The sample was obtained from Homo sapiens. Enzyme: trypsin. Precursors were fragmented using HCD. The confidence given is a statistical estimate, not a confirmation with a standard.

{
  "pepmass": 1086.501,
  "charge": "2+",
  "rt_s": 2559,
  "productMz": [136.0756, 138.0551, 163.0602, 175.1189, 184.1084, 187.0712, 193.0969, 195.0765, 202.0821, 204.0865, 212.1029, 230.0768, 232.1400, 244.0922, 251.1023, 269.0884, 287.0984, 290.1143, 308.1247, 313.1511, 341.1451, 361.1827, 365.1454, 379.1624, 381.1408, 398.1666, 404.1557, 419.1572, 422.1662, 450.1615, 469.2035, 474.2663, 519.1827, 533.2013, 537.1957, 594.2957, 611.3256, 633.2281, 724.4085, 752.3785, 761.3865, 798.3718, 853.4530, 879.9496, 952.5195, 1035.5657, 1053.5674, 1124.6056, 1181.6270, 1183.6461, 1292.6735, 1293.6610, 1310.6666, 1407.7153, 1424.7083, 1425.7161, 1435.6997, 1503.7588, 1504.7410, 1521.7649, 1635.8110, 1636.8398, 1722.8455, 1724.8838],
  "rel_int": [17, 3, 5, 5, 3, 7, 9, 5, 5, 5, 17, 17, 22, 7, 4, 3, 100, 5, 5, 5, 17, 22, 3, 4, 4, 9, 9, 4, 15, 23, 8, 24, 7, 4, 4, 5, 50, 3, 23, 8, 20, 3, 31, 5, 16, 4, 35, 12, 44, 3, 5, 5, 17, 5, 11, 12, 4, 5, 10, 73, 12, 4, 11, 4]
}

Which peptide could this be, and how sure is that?
  (carb)-GEGYSNPNEGATVEIHLEGR, 99%

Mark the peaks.
y1 (175.1189), y2 (232.1400), y3 (361.1827), y4 (474.2663), y5 (611.3256), y6 (724.4085), y7 (853.4530), y8 (952.5195), y9 (1053.5674), y10 (1124.6056), y11 (1181.6270), y12 (1310.6666), y13 (1424.7083), y14 (1521.7649), y14²⁺ (761.3865), y15 (1635.8110), y16 (1722.8455), b2 (230.0768), b3 (287.0984), b4 (450.1615), b5 (537.1957), y5-NH3 (594.2957), y9-H2O (1035.5657), y14-H2O (1503.7588), y14-NH3 (1504.7410), y14-H2O²⁺ (752.3785), b3-H2O (269.0884), b5-H2O (519.1827), b6-H2O (633.2281), a2 (202.0821), a4 (422.1662), int(NP-CO) (184.1084), int(EG) (187.0712), int(NP) (212.1029), int(NE) (244.0922), int(YS) (251.1023), int(GYS-H2O) (290.1143), int(GYS) (308.1247), int(PNE) (341.1451), int(YSN) (365.1454), int(PNEG) (398.1666), int(PNEGA) (469.2035), Imm-Y (136.0756), y13 iso1 (1425.7161)